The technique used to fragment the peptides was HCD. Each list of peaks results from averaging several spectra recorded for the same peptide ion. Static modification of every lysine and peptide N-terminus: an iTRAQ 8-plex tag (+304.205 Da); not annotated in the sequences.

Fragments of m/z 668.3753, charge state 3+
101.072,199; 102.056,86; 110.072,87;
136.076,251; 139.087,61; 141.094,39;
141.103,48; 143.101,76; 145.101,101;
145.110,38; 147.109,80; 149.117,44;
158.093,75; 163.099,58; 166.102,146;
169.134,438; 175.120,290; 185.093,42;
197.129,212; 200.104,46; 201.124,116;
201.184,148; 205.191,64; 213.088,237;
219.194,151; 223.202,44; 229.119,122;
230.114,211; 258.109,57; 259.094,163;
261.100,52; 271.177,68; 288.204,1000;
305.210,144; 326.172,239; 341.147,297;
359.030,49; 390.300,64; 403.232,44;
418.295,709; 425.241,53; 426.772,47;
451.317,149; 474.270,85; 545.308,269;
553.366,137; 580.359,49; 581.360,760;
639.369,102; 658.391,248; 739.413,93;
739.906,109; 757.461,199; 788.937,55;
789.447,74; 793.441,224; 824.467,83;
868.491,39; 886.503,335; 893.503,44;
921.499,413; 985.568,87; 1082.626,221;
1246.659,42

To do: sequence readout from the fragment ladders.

The precursor at m/z 668.3753 with charge 3+ has a neutral mass of 2002.104 Da.

The y series is read from the C-terminus and starts from water plus a proton (19.018):
y1 175.120: +156.102 = R
y2 288.204: +113.084 = L/I
y3 403.232: +115.028 = D
y4 474.270: +71.038 = A
y5 545.308: +71.038 = A
y6 658.391: +113.083 = L/I
y7 757.461: +99.070 = V
y8 886.503: +129.042 = E
y9 985.568: +99.065 = V
y10 1082.626: +97.058 = P
End of the y ladder to MH+: 920.49 = unidentified residues

b ions: N-terminus first, starting mass one proton (1.007):
b1 418.295: +417.288 = L/I with the terminal +304.21
b2 581.360: +163.065 = Y
b4 793.441: +212.081 = possibly D + P
b5 921.499: +128.058 = Q
b ion 1246.659: +325.160 = unidentified residues

Partial sequence: LY<gap 212.081>QPVEVLAADLR. I and L are not distinguished.

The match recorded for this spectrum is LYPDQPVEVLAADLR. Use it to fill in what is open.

212.081 Da is PD, whose residues add up to 212.080.
Its calculated mass is 2002.104 Da, and the precursor gives 2002.104.

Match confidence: confident, 99%
Peak labels:
101.07	Q immonium
102.06	E immonium
136.08	Y immonium
158.09	y1-NH3
169.13	internal PV-CO
175.12	y1
185.09	internal PD-CO
197.13	internal PV
201.12	internal VE-CO
213.09	internal PD
229.12	internal VE
258.11	internal AAD
271.18	y2-NH3
288.20	y2
305.21	intact tag
326.17	internal PVE
341.15	internal PDQ
390.30	a1
403.23	y3
418.30	b1
425.24	internal PVEV
474.27	y4
545.31	y5
553.37	a2
581.36	b2
658.39	y6
757.46	y7
793.44	b4
868.49	y8-H2O
886.50	y8
893.50	a5
921.50	b5
985.57	y9
1082.63	y10
1246.66	b8